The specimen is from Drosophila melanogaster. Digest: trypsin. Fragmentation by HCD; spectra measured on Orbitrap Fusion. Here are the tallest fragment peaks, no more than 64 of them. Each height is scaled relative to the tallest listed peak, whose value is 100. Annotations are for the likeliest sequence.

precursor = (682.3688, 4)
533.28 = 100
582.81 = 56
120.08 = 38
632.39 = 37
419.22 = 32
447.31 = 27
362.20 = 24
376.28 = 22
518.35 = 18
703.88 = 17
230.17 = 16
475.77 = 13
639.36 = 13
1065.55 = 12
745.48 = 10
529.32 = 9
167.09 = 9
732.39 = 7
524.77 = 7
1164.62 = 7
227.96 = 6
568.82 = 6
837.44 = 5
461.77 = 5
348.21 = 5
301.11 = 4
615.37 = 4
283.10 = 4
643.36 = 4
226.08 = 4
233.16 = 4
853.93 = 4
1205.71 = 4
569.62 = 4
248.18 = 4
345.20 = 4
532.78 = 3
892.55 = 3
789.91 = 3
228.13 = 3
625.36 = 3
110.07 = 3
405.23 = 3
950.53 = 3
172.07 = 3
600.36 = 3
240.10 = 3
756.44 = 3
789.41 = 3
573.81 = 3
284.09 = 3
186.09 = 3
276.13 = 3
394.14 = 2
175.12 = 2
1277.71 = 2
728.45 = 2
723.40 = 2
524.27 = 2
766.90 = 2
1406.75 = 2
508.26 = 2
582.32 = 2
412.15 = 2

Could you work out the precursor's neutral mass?
That works out to 2725.446 Da: (m/z − 1.00728) × 4.

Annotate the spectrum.
H immonium = 110.07, F immonium = 120.08, int(GN) = 172.07, int(NA) = 186.09, int(NI) = 228.13, cleaved tag = 230.17, int(QF) = 276.13, int(EGN-H2O) = 283.10, int(EGN) = 301.11, b4²⁺ = 362.20, y1 = 376.28, b5²⁺ = 419.22, y2 = 447.31, b6²⁺ = 475.77, y3 = 518.35, b7-H2O²⁺ = 524.27, b7-NH3²⁺ = 524.77, b3 = 529.32, b7²⁺ = 533.28, b8-H2O²⁺ = 573.81, b8²⁺ = 582.81, y4-NH3 = 615.37, y4 = 632.39, b9²⁺ = 639.36, b10²⁺ = 703.88, b4 = 723.40, y5-NH3 = 728.45, b11²⁺ = 732.39, y5 = 745.48, b12²⁺ = 789.41, b12²⁺ isotope = 789.91, b5 = 837.44, b13²⁺ = 853.93, y6 = 892.55, b6 = 950.53, b7 = 1065.55, b8 = 1164.62, b9 = 1277.71, b10 = 1406.75

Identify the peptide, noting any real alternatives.
(tmt)-LGEH(cam)NIDVLEGNEQFINAAK(tmt), probability 0.90

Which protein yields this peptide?
Trypsin (P00761, Sus scrofa), residues 58 to 77.

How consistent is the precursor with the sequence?
Since the calculated m/z is 682.3683, the error works out to +0.7 ppm.